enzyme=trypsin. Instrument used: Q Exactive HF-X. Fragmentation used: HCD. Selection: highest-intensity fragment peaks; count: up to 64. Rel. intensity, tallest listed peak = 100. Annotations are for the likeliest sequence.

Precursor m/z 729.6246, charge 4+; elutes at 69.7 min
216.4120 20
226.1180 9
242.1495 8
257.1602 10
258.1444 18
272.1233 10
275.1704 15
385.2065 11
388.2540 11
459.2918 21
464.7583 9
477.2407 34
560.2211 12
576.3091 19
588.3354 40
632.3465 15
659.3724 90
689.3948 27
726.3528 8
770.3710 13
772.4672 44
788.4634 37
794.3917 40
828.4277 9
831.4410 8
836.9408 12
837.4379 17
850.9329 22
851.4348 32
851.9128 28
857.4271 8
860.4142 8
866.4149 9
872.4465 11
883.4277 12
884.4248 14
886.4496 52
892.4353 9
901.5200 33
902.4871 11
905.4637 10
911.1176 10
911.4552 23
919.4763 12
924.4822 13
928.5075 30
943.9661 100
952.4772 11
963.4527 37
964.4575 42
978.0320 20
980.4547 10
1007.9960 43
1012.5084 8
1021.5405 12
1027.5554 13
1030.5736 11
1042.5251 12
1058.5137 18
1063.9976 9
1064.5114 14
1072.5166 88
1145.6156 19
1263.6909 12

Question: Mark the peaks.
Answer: y2+ (275.1704), y3+ (388.2540), y4+ (459.2918), y5+ (588.3354), y6+ (659.3724), y24+++ (911.1176), b9+ (963.4527), b14++ (794.3917), b15++ (850.9329), b16++ (886.4496), b17++ (943.9661), b18++ (1007.9960), b19++ (1072.5166), y2-H2O+ (257.1602), y2-NH3+ (258.1444), b19-NH3++ (1063.9976), internal-IQ (242.1495), internal-AEA (272.1233), internal-LAEA (385.2065), b15++ 13C (851.4348), y24+++ 13C (911.4552), b9+ 13C (964.4575)

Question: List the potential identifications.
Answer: LAYGTGREDIRPEEIADQELAEAIQK [near certain]

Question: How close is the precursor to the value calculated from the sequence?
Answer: m/z calculated: 729.6241. Resulting error: +0.7 ppm.

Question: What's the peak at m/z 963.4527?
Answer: That's b9+ at m/z 963.4527, in other words the first 9 residues (LAYGTGRED), charge 1+.

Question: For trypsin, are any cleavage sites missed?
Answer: Missed sites: 1, after R7.

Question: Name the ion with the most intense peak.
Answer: The identity of the m/z 943.9661 peak is b17++: the first 17 residues (LAYGTGREDIRPEEIAD), charge 2+.